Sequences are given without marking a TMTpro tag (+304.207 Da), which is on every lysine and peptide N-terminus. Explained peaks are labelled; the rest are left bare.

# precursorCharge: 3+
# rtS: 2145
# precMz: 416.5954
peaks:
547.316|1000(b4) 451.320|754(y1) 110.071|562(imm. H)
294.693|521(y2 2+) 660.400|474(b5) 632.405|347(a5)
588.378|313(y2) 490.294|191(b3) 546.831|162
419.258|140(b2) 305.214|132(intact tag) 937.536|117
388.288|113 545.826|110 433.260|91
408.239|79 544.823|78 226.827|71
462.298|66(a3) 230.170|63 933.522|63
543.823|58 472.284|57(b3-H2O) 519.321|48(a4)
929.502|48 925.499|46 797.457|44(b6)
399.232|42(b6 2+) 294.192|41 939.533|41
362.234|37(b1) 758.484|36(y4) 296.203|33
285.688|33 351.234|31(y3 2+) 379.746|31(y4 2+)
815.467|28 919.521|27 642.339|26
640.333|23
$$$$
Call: GGAGLHK
Confidence: confident, 99%
Molecular formula: C43[13C]14H96N12[15N]4O14
Calculated monoisotopic mass: 1246.7643 Da
Matched intensity: 78%
Order taken from the database: none

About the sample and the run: The protease used was trypsin. Analysis was carried out on Orbitrap Fusion Lumos.